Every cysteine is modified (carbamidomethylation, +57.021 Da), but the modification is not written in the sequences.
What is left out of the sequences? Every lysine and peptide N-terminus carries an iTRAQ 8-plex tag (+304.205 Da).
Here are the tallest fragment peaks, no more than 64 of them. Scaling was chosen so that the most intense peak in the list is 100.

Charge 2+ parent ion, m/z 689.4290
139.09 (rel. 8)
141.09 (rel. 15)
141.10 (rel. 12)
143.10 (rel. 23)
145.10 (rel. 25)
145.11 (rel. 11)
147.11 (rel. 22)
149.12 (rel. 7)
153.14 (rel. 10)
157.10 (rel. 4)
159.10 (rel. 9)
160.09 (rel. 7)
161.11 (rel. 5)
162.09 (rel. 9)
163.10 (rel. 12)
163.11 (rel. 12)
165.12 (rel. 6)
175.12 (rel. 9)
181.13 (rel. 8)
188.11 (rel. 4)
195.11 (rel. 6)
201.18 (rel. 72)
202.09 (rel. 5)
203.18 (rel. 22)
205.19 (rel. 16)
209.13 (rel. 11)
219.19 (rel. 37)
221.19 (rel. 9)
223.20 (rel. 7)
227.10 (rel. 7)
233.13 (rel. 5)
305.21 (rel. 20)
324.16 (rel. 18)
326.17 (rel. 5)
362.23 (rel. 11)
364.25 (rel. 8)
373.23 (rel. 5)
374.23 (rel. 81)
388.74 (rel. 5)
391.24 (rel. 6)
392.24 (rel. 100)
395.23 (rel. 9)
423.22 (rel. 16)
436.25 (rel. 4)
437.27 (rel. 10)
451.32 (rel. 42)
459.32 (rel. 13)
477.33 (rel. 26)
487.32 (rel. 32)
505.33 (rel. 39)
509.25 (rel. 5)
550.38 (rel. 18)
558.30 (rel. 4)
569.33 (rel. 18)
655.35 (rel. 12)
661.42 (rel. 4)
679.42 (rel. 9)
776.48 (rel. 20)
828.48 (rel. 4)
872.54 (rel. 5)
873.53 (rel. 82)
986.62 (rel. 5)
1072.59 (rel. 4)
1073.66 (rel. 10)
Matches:
#1 SIPPEVK, 99%
Molecular formula: C49[13C]14H108N14[15N]2O17 | Error: -3.9 ppm | Matched intensity: 43% | Bonds covered: 6 of 6 | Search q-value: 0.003 | Residues whose order the peaks leave open: none
Fragment annotation: 392.24 (b1), 873.53 (y5), 451.32 (y1), 505.33 (b2), 487.32 (b2-H2O), 477.33 (a2), 305.21 (intact tag), 776.48 (y4), 550.38 (y2), 324.16 (int(PPE)), 423.22 (int(PPEV)), 437.27 (y5^2), 679.42 (y3), 364.25 (a1), 326.17 (int(PEV)), 986.62 (y6), 388.74 (y4^2), 828.48 (b5)

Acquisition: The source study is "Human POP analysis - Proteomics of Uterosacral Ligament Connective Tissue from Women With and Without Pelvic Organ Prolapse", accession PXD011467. The sample analysed here came from Homo sapiens. Protease used: trypsin. MS instrument: Q Exactive.